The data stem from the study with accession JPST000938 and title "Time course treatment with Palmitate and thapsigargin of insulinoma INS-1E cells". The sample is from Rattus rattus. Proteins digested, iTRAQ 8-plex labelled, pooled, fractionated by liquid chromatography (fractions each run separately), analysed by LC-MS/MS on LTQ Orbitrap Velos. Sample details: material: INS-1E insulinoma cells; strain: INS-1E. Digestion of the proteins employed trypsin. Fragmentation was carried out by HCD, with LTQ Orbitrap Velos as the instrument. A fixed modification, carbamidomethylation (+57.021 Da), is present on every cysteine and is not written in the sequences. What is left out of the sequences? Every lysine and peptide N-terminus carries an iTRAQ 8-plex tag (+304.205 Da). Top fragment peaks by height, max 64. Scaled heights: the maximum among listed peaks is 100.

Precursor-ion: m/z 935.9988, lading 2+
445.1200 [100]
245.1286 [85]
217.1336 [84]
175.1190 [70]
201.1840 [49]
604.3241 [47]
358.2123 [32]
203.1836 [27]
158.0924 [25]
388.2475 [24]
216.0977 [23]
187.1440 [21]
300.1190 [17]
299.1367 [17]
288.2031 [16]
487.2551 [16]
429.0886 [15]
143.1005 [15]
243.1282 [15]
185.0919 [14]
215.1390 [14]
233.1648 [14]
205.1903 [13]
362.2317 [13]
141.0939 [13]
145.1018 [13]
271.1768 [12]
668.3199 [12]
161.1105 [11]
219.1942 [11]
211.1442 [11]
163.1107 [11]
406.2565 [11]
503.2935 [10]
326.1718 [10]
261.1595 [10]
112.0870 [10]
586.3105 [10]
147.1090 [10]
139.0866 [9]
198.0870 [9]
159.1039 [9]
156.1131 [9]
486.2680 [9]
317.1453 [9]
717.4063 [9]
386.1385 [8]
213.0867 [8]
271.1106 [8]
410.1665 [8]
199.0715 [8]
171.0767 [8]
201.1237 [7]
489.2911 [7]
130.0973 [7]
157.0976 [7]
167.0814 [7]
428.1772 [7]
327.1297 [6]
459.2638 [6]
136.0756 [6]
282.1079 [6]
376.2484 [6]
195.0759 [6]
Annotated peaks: {"y1 +R": 175.1190, "y2 +L": 288.2031, "y4 +NT": 503.2935, "b1 +T": 406.2565, "b3 +M(+15.99)D": 668.3199, "y1-NH3": 158.0924, "y2-NH3": 271.1768, "y4-NH3": 486.2680, "b2-CH4SO": 489.2911, "b3-CH4SO": 604.3241, "b4-CH4SO": 717.4063, "imm. R-NH3": 112.0870}
Leading candidate: TM(+15.99)DLPFLETNTLR
Posterior probability: 99%
Formula: C75[13C]7H135N20[15N]O26S | Precursor error: +0.9 ppm | Protein: 1-phosphatidylinositol 4,5-bisphosphate phosphodiesterase gamma-1 (Plcg1, P10686) | Residues: 227-239 | Observed mass: 1869.983 Da | Order taken from the database: M2-D3, L4-T9, N10-T11